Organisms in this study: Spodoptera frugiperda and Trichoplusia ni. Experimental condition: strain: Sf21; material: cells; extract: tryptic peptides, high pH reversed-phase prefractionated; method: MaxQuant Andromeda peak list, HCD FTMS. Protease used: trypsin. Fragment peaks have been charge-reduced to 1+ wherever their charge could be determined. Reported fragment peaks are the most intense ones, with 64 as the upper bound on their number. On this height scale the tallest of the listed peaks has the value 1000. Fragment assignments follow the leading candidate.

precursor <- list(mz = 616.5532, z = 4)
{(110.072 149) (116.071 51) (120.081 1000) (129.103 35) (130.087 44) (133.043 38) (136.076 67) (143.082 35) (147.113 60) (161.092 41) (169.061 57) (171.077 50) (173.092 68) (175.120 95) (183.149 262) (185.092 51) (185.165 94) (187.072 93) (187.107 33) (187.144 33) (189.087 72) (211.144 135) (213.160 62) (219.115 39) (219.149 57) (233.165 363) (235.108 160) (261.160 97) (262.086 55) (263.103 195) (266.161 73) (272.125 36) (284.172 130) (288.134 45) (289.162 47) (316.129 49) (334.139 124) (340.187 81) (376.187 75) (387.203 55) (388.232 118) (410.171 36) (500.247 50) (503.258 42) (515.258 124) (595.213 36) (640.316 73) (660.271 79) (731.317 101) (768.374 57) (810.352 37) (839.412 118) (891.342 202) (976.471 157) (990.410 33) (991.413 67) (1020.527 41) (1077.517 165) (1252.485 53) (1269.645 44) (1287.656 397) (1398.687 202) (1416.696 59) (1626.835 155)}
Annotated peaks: 175.120 -> y1; 388.232 -> y4; 503.258 -> y5; 640.316 -> y6; 768.374 -> y7; 839.412 -> y8; 976.471 -> y9; 1077.517 -> y10; 1287.656 -> y12; 1416.696 -> y13; 1626.835 -> y15; 187.072 -> b2; 334.139 -> b3; 1269.645 -> y12-H2O; 1398.687 -> y13-H2O; 169.061 -> b2-H2O; 316.129 -> b3-H2O; 143.082 -> internal AA; 161.092 -> internal ST-CO; 171.077 -> internal ST-H2O; 183.149 -> internal PI-CO; 187.107 -> internal VS; 189.087 -> internal ST; 211.144 -> internal PI; 340.187 -> internal PIE; 110.072 -> imm. H; 120.081 -> imm. F
Sequences that fit: {"EGFVSTTDPIEPLTHAQHDAAAR": "secure"}
Chemical formula: C106H163N31O37; Matched intensity: 57%; Bonds covered: 13 of 22; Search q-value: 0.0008; Measured neutral mass: 2462.184 Da